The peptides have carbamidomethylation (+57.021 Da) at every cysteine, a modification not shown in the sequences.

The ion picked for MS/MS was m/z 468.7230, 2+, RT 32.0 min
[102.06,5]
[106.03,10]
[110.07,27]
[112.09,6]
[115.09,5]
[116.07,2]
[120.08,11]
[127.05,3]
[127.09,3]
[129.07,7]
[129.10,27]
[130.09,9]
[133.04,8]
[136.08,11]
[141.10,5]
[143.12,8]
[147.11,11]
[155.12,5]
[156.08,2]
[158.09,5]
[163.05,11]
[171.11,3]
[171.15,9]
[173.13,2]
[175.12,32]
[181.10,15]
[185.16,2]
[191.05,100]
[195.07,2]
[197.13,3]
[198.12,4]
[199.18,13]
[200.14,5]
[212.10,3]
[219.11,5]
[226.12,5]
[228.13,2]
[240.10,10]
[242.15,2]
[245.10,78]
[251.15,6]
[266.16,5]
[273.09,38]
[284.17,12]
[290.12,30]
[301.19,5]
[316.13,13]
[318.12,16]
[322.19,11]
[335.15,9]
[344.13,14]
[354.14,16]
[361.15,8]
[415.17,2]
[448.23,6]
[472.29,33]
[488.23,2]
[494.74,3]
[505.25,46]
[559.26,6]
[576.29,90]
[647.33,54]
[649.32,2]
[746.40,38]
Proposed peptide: [Carbamyl]-M[Oxidation]VAAGICR
Estimated confidence: 0.99
Could also be: none found
Mods: carbamylation on the N-terminus and oxidation on M1
Elemental formula: C36H65N13O12S2
Monoisotopic mass: 935.4317 Da
Mass error: -0.3 ppm
Matched intensity: 52%
Source protein: Alcohol dehydrogenase 1C (ADH1C, P00326)
Protein positions: 41-48
Protein's organism: Homo sapiens
Measured neutral mass: 935.431 Da
Order not fixed by the main ion series: none
Fragment matches: {"Imm-R-NH3": 112.09, "internal AG": 129.07, "Imm-C(cam)": 133.04, "internal VA-CO": 143.12, "y1-NH3": 158.09, "a1": 163.05, "internal VA": 171.11, "y1": 175.12, "b1": 191.05, "b2-CH4SO": 226.12, "internal VAA": 242.15, "b2": 290.12, "y2-NH3": 318.12, "y2": 335.15, "b3": 361.15, "y3": 448.23, "y4-NH3": 488.23, "y4": 505.25, "y5-NH3": 559.26, "y5": 576.29, "y6": 647.33, "y7": 746.40}

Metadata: Taxonomy: Homo sapiens. Conditions of this sample: material: liver tissue; method: LC-MS/MS, Q Exactive HF. Digestion enzyme: trypsin. The technique used to fragment the peptides was HCD.